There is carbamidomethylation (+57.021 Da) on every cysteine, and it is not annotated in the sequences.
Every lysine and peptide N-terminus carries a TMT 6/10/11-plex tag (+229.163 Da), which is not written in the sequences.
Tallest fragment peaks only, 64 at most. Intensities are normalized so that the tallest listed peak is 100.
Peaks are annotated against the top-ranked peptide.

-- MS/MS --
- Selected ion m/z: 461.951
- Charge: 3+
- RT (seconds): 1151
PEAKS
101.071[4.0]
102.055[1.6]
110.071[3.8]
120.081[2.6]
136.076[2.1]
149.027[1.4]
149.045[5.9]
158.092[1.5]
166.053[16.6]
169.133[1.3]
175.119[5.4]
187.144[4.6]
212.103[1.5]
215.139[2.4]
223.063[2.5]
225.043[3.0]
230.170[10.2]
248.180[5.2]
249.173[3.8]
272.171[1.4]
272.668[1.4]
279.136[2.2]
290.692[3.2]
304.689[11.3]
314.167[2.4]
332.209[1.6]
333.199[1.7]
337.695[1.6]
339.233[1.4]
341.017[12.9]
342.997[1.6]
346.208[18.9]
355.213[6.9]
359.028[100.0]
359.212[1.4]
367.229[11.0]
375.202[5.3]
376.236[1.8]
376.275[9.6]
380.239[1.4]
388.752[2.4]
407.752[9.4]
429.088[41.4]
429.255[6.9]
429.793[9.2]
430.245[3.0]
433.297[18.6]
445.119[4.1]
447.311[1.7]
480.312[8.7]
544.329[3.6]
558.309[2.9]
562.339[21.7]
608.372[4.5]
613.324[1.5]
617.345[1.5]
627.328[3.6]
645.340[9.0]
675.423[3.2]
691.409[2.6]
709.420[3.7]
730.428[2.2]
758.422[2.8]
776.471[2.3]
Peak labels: 376.275 [y1] | 433.297 [y2] | 562.339 [y3] | 675.423 [y4] | 776.471 [y5] | 367.229 [b1] | 480.312 [b2] | 608.372 [b3] | 304.689 [b3 2+] | 709.420 [b4] | 355.213 [b4 2+] | 544.329 [y3-H2O] | 272.668 [y3-H2O 2+] | 691.409 [b4-H2O] | 346.208 [b4-H2O 2+] | 339.233 [a1] | 101.071 [imm. Q] | 102.055 [imm. E] | 110.071 [imm. H] | 230.170 [tag ion]
Interpretation: HLQTIEGK
How sure: 0.99
PTMs: only the fixed ones
Matched intensity: 33%
Cleavages seen: 7 of 7
From protein: 6,7-dimethyl-8-ribityllumazine synthase (ribH, A0ABX6NGA3)
Position in protein: 3-10

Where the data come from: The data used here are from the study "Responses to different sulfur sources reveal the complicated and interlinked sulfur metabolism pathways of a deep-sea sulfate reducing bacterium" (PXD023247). Sampled organism(s): Oceanidesulfovibrio marinus. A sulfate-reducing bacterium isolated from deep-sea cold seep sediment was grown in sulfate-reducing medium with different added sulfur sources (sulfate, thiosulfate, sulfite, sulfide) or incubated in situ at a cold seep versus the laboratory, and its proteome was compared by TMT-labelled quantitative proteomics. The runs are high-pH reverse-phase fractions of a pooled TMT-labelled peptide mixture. The sample: run type: fraction series; strain: CS1; material: cells. Cleavage enzyme: trypsin. Tandem mass spectra were obtained on Q Exactive Plus by means of HCD fragmentation.